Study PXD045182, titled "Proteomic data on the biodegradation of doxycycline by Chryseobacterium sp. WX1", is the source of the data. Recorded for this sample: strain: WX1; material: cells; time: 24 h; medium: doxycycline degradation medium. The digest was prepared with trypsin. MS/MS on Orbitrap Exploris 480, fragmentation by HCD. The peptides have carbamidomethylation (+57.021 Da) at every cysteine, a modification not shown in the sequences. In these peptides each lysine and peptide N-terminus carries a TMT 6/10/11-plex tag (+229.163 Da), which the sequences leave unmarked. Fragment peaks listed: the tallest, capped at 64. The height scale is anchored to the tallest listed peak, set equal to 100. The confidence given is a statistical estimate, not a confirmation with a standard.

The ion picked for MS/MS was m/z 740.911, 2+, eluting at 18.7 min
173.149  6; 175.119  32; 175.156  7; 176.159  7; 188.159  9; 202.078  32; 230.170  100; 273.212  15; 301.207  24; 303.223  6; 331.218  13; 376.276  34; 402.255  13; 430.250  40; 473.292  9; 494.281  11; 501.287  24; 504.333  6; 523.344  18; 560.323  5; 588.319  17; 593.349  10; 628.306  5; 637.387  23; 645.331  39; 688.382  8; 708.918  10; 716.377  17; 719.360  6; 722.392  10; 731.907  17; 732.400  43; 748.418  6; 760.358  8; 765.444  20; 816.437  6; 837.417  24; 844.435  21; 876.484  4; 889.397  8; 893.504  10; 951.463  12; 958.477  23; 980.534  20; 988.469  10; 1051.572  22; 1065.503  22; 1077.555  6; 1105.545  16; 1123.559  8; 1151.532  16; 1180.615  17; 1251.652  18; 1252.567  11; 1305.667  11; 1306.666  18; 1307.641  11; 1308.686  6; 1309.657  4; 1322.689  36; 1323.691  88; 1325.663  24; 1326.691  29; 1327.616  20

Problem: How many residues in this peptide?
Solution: 9 amino acid residues.

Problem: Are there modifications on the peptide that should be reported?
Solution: None to report.

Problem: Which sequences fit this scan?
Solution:
  AEASQQNFK: 99%

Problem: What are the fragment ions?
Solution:
m/z 230.170: intact tag
m/z 732.400: p-17^2
m/z 430.250: b2
m/z 376.276: y1
m/z 301.207: b1
m/z 501.287: b3
m/z 637.387: y3
m/z 958.477: b7
m/z 1051.572: y7
m/z 844.435: b6
m/z 980.534: y6
m/z 765.444: y4
m/z 523.344: y2
m/z 1180.615: y8
m/z 731.907: p-18^2
m/z 716.377: b5
m/z 588.319: b4
m/z 1105.545: b8
m/z 273.212: a1
m/z 402.255: a2
m/z 893.504: y5
m/z 473.292: a3
m/z 688.382: a5
m/z 1077.555: a8
m/z 816.437: a6
m/z 748.418: y4-17
m/z 560.323: a4
m/z 876.484: y5-17
Further peaks fit a co-eluting peptide: TYVEDNNIER (2+), giving y1 175.119, b2 494.281, b3 593.349, y5 645.331, b4 722.392, y6 760.358, b5 837.417, y7 889.397, b6 951.463, y8 988.469, b7 1065.503, y9 1151.532